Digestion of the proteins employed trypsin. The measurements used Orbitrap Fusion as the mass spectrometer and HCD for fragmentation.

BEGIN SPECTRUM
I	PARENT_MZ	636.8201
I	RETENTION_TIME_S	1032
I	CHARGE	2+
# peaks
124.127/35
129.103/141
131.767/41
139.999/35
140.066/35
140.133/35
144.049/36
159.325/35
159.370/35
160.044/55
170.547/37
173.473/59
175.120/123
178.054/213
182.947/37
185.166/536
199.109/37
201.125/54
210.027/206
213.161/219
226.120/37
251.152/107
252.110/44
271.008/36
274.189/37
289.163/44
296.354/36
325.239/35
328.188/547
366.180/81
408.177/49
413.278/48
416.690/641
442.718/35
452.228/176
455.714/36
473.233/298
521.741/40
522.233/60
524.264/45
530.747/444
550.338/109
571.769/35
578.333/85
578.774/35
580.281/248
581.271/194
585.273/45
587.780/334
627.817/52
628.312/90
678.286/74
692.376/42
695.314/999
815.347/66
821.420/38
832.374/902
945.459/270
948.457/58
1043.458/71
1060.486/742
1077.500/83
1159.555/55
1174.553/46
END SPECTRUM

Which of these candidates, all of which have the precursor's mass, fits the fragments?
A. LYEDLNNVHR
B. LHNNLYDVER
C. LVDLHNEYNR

Select C (LVDLHNEYNR).

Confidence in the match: 0.99
Marked peaks: 695.314 y5, 832.374 y6, 1060.486 y8, 416.690 y6(2+), 328.188 b3, 185.166 a2, 530.747 y8(2+), 473.233 y7(2+), 945.459 y7, 580.281 y9(2+), 213.161 b2, 581.271 y4, 452.228 y3, 175.120 y1, 550.338 a5, 251.152 internal LH, 628.312 prec-NH3(2+), 578.333 b5, 366.180 internal DLH, 678.286 y5-NH3, 1043.458 y8-NH3, 815.347 y6-NH3, 522.233 y8-NH3(2+), 1159.555 y9, 627.817 prec-H2O(2+), 408.177 y6-NH3(2+), 289.163 y2, 252.110 internal HN, 692.376 b6, 521.741 y8-H2O(2+), 821.420 b7, 571.769 y9-NH3(2+)